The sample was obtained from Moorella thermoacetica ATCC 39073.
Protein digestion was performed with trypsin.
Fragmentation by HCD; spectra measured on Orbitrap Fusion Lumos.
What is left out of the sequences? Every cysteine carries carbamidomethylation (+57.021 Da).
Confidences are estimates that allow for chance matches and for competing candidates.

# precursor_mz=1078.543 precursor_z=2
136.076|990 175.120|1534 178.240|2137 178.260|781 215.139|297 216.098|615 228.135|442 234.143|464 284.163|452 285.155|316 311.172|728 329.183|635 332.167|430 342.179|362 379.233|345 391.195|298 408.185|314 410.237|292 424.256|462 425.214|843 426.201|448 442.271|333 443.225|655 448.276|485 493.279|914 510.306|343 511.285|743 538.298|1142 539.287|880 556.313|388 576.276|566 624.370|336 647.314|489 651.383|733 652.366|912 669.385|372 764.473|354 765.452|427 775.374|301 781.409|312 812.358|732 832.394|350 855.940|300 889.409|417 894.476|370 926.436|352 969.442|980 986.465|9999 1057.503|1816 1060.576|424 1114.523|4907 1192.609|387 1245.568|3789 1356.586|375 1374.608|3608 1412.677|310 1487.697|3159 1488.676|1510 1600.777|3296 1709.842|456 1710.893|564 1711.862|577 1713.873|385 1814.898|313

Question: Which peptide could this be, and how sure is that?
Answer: GGLNTILLEMGAPGGQAGQTDR (confidence 0.99)

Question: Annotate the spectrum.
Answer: 175.120 (y1), 391.195 (y3), 576.276 (y5), 647.314 (y6), 775.374 (y7), 832.394 (y8), 889.409 (y9), 986.465 (y10), 1057.503 (y11), 1114.523 (y12), 1245.568 (y13), 1374.608 (y14), 1487.697 (y15), 1600.777 (y16), 1713.873 (y17), 1814.898 (y18), 228.135 (b3), 342.179 (b4), 443.225 (b5), 556.313 (b6), 969.442 (y10-NH3), 1356.586 (y14-H2O), 425.214 (b5-H2O), 426.201 (b5-NH3), 538.298 (b6-H2O), 539.287 (b6-NH3), 651.383 (b7-H2O), 652.366 (b7-NH3), 764.473 (b8-H2O), 765.452 (b8-NH3), 215.139 (int. TI), 216.098 (int. NT), 285.155 (int. GLN), 311.172 (int. LNT-H2O), 329.183 (int. LNT)

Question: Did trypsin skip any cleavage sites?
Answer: Missed cleavages: none.

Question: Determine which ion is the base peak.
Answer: It is y10 at m/z 986.465: the last 10 residues (PGGQAGQTDR), charge 1+.

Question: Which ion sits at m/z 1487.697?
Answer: The ion at m/z 1487.697 is y15, corresponding to the last 15 residues (LEMGAPGGQAGQTDR), charge 1+.

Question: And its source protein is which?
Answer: Thioredoxin reductase (Moth_2420, Q2RFT7), residues 24 to 45 (other genes whose proteins hold it: 1).